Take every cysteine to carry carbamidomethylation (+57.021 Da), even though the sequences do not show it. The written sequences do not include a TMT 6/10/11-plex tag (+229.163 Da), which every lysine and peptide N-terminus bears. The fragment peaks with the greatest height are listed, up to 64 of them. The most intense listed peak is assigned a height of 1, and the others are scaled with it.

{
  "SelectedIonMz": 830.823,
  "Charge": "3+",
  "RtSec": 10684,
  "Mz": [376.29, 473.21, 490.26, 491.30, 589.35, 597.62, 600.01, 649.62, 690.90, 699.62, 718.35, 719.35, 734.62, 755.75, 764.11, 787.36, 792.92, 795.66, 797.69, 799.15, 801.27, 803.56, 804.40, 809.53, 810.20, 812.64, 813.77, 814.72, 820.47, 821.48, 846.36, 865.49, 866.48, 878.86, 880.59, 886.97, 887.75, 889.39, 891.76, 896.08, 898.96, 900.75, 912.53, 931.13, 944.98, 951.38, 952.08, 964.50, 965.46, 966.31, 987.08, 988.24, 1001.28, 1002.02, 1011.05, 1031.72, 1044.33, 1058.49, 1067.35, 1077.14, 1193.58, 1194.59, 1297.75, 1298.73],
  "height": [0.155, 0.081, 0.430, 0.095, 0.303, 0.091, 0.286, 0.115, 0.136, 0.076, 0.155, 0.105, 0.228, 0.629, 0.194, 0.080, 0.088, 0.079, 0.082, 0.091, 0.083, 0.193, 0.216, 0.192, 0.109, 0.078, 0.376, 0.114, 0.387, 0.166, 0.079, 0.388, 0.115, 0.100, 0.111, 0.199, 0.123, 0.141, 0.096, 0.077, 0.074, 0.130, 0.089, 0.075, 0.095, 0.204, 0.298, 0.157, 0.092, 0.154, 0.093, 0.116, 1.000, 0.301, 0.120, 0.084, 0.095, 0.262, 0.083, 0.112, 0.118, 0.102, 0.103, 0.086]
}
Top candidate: HIVLQPPAIVTQVM[+15.9949]EVNK (confidence 99%)
Molecular formula: C107[13C]8H194N26[15N]2O30S
Monoisotopic mass: 2489.4445 Da
Explained intensity: 49%
Cleavages seen: 10 of 17
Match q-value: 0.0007
Protein: Collagen alpha-3(VI) chain (Col6a3, E9PWQ3)
Location: 425-442
Measured neutral mass: 2489.447 Da
Annotation:
- y1, 376.29
- y2-NH3, 473.21
- y2, 490.26
- y2 M+1, 491.30
- y3, 589.35
- b9 2+, 600.01
- b10 2+, 649.62
- b11-H2O 2+, 690.90
- y4, 718.35
- b12 2+, 764.11
- y12 2+, 787.36
- b13 2+, 813.77
- b5, 820.47
- b5 M+1, 821.48
- y5, 865.49
- y5 M+1, 866.48
- b14 2+, 886.97
- y6, 964.50
- y6 M+1, 965.46
- b16 2+, 1001.28
- y8, 1193.58
- y8 M+1, 1194.59
- b10, 1297.75
- b10 M+1, 1298.73

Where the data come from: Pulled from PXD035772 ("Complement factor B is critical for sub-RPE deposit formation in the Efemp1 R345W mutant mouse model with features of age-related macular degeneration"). Source organism: Mus musculus. The sample was digested using trypsin. Setup: Orbitrap Fusion Lumos, CID. Fragments were measured at unit resolution, so match them within 0.5 m/z.